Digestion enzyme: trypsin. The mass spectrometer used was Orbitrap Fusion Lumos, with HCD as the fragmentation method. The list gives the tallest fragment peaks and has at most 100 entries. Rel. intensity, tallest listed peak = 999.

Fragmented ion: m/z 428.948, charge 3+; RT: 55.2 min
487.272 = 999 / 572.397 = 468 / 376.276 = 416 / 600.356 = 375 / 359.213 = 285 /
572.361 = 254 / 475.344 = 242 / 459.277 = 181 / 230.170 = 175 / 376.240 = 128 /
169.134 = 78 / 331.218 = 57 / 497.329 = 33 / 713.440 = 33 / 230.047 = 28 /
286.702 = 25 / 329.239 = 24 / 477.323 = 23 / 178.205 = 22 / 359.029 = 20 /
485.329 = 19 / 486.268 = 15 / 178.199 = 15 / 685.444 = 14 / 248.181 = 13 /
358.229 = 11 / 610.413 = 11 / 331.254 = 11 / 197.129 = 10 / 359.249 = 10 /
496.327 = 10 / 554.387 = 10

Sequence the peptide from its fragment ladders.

Neutral mass 1283.822 Da (precursor m/z 428.948, 3+).

y series, C-terminal residue first, counted from water plus a proton (19.018):
y1 376.276: +357.258 = K(+229.16)
y2 475.344: +99.068 = V
y3 572.397: +97.053 = P
MH+ - last y ion: 712.43 = a gap that this step does not resolve

b ions in order from the N-terminus, measured from a proton (1.007):
b1 359.213: +358.206 = E with the terminal +229.16
b2 487.272: +128.059 = Q
b3 600.356: +113.084 = L/I
b4 713.440: +113.084 = L/I
From the last b ion to the whole peptide (MH+, less water): 553.38 = a gap that this step does not resolve

The peptide in the match is [+229.1629]-EQLLPVK[+229.1629], at 1283.822 Da by calculation. The ladders do not distinguish L from I.

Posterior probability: 99%
Assignments: 376.276 (y1); 475.344 (y2); 572.397 (y3); 286.702 (y3++); 359.213 (b1); 487.272 (b2); 600.356 (b3); 713.440 (b4); 359.249 (y1-NH3); 554.387 (y3-H2O); 331.218 (a1); 459.277 (a2); 572.361 (a3); 685.444 (a4); 169.134 (int(PV-CO)); 197.129 (int(PV)); 230.170 (intact tag)